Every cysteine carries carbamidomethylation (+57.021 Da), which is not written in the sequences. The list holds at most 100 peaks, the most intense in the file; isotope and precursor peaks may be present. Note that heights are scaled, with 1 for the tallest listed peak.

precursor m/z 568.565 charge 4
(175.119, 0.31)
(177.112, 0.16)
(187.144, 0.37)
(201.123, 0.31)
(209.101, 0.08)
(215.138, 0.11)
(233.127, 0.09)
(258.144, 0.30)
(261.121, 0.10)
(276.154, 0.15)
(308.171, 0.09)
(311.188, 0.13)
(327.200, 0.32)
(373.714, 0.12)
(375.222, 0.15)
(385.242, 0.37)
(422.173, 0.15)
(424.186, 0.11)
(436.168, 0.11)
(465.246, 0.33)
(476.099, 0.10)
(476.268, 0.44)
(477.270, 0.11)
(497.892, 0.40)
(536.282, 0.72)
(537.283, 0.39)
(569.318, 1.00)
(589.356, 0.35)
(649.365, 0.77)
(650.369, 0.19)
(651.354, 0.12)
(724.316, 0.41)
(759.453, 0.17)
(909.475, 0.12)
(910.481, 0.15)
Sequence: DLVHAIPYYAIQQGLLTVEK
How sure: high
Alternatives: n/a
Modifications: none; Share of listed intensity explained: 64%; Backbone bonds with an ion: 10 of 19; Protein: Aconitate hydratase B (acnB, Q9I2V5); Precursor neutral mass: 2270.231 Da; Order taken from the database: D1-H4, Y9-Q13, G14-L15, E19-K20
Peaks accounted for:
m/z 276.154: y(2)
m/z 375.222: y(3)
m/z 476.268: y(4)
m/z 589.356: y(5)
m/z 759.453: y(7)
m/z 465.246: b(4)
m/z 233.127: b(4)++
m/z 536.282: b(5)
m/z 649.365: b(6)
m/z 373.714: b(7)++
m/z 909.475: b(8)
m/z 258.144: y(2)-H2O
m/z 201.123: a(2)
m/z 187.144: internal-LT-CO
m/z 209.101: internal-HA
m/z 215.138: internal-LT
m/z 261.121: internal-PY
m/z 308.171: internal-VHA
m/z 385.242: internal-GLLT
m/z 424.186: internal-PYY
m/z 477.270: y(4) 13C
m/z 537.283: b(5) 13C
m/z 650.369: b(6) 13C

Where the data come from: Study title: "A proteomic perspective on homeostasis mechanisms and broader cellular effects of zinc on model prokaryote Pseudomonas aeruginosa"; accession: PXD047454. The specimen is from Pseudomonas aeruginosa PAO1. The sample was digested using trypsin. The spectra were recorded on Q Exactive.